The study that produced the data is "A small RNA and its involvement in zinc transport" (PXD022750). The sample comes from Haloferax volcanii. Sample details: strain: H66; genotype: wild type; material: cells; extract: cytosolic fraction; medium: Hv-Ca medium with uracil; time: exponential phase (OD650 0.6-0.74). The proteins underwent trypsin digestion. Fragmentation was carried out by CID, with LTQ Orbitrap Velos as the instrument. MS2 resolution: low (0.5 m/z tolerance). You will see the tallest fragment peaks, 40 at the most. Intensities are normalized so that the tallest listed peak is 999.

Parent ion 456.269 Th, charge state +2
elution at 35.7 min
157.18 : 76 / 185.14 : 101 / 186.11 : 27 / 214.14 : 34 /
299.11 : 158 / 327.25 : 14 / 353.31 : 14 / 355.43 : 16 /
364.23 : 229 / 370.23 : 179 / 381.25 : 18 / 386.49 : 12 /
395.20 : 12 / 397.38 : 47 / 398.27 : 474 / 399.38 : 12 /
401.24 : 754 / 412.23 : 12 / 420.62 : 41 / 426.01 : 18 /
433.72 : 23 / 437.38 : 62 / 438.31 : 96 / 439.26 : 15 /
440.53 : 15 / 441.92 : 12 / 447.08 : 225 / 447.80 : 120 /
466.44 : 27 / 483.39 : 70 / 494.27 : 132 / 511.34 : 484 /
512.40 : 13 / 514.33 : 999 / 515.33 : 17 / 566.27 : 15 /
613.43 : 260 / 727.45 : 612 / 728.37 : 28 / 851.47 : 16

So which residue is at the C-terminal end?
R, arginine.

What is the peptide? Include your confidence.
ALNVLPER [0.99]

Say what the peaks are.
y3 401.24, y4 514.33, y5 613.43, y6 727.45, y6++ 364.23, b2 185.14, b3 299.11, b4 398.27, b5 511.34, b5-NH3 494.27, a4 370.23, a5 483.39, precursor-H2O++ 447.08, b4 iso1 399.38, b5 iso1 512.40, y4 iso1 515.33, y6 iso1 728.37

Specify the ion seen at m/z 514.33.
m/z 514.33 is identified as y4, representing the last 4 residues (LPER), charge 1+.

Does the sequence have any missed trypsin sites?
None.

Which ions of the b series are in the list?
b2, b3, b4 and b5.

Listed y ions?
y3, y4, y5 and y6.